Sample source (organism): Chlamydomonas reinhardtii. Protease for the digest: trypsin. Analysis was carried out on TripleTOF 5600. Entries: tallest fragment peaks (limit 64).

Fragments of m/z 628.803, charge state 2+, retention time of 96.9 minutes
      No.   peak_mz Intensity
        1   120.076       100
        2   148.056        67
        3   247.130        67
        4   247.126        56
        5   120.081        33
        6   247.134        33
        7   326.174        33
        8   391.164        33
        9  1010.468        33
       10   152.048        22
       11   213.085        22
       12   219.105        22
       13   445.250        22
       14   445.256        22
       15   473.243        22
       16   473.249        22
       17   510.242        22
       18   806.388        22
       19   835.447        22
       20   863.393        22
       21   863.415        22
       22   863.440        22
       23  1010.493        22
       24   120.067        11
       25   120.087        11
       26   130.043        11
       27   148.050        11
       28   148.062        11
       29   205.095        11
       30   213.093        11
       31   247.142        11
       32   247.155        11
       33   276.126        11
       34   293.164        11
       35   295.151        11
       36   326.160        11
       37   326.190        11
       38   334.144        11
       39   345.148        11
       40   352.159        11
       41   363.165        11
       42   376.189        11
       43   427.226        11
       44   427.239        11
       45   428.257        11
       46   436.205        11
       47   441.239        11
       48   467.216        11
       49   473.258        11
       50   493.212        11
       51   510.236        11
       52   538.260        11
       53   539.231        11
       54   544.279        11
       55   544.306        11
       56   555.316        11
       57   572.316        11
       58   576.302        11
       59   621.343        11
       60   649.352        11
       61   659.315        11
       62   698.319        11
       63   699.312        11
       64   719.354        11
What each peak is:
120.081 imm(F)
148.062 y1
247.130 y2
334.144 b3
376.189 y3-H2O
391.164 b4
719.354 y6
863.393 b8
1010.468 b9
Best hit: FADGFPDLFVE - 99%
Mods: none
Chemical formula: C61H81N11O18
Intensity explained: 19%
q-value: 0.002
Protein: ribose-phosphate diphosphokinase (CHLRE_09g394550v5, A0A2K3DD97)
Cleavage: one end was not made by the enzyme
Stretches of unproven order: F1-D3, P6-L8